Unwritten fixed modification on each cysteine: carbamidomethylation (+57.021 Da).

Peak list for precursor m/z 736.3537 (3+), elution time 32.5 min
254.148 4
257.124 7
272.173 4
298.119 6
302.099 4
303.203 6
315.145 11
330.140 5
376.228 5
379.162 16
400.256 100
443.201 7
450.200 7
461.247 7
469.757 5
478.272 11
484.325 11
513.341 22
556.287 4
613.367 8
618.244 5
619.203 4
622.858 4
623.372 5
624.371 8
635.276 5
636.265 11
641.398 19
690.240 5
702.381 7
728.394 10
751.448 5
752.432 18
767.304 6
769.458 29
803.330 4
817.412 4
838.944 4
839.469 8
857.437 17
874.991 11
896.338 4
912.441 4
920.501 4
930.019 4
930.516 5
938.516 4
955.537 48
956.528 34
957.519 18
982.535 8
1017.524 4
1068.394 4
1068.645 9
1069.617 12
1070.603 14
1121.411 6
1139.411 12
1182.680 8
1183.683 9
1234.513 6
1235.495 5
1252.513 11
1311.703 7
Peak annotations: 303.20 (y3) | 400.26 (y4) | 513.34 (y5) | 641.40 (y6) | 769.46 (y7) | 955.54 (y8) | 478.27 (y8++) | 1311.70 (y12) | 379.16 (b3) | 450.20 (b4) | 636.27 (b6) | 767.30 (b7) | 896.34 (b8) | 1068.39 (b10) | 1252.51 (b12) | 624.37 (y6-NH3) | 752.43 (y7-NH3) | 938.52 (y8-NH3) | 469.76 (y8-NH3++) | 1121.41 (b11-H2O) | 1234.51 (b12-H2O) | 1235.50 (b12-NH3) | 254.15 (int(PVG)) | 257.12 (int(QQ)) | 302.10 (int(EGD)) | 315.15 (int(WQ)) | 443.20 (int(WQQ)) | 556.29 (int(LWQQ))
First choice: SQYAN[Deamidated]AMEGDALWQQLPVGK
ID confidence: strong
Modified residues: deamidation on N5 | Molecular formula: C97H147N25O32S | Calculated monoisotopic mass: 2206.0365 Da | Matched intensity: 57% | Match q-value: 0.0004 | Source protein: Aconitate hydratase (acnA, Q1DCK3) | Protein positions: 625-644 | Order taken from the database: S1-Y3, N5-A6, G9-D10, A11-L12, V18-K20

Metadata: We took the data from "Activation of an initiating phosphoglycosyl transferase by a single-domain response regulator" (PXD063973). The biological source of the sample is Myxococcus xanthus DK 1622. Conditions of this sample: strain: DK1622 background; material: cells. Digestion enzyme: trypsin. Tandem mass spectra were obtained on Orbitrap Exploris 480 by means of HCD fragmentation.